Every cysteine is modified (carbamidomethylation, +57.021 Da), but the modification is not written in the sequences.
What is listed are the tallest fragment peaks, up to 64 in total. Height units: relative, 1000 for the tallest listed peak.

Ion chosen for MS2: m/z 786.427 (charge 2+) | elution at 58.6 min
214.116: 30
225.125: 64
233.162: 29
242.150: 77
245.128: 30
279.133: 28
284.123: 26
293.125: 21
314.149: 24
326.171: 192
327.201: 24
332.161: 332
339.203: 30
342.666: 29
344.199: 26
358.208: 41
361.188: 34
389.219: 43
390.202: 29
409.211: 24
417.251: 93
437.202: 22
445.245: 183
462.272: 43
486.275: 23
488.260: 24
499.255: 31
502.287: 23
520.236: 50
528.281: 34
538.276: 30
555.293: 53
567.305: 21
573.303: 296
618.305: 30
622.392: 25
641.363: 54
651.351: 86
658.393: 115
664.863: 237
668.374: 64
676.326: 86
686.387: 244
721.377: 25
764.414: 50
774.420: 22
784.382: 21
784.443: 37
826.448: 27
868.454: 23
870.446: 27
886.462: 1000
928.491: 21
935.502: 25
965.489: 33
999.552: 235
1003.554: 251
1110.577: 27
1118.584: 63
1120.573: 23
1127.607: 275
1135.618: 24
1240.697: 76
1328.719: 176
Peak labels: y4 (520.24), y6 +GV (676.33), y8 +PL (886.46), y9 +I (999.55), y10 +Q (1127.61), y11 +I (1240.70), b3 +SPF (332.16), b4 +I (445.25), b5 +Q (573.30), b6 +I (686.39), y8-H2O (868.45), y10-NH3 (1110.58), b3-H2O (314.15), b5-H2O (555.29), b6-H2O (668.37), a4 (417.25), a6 (658.39), int(PF) (245.13), int(FIQ) (389.22), int(PFIQ) (486.28)
Proposed sequence: SPFIQIPLGVTEDR, probability 90%
Modifications: none
Formula: C71H114N18O22
Bonds covered: 6 of 13
Precursor neutral mass: 1570.839 Da
Probably co-isolated: LQPIDPAAIFTQGAK [z=2] - b2 (242.15), b3 (339.20), y6 (651.35), y10 (1003.55), y11 (1118.58), y13 (1328.72)

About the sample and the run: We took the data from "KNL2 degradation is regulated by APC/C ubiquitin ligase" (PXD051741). Source organism: Arabidopsis thaliana. Recorded for this sample: extract: IgG bead affinity purification, in-gel tryptic digest. Digested with trypsin. Instrument used: maXis.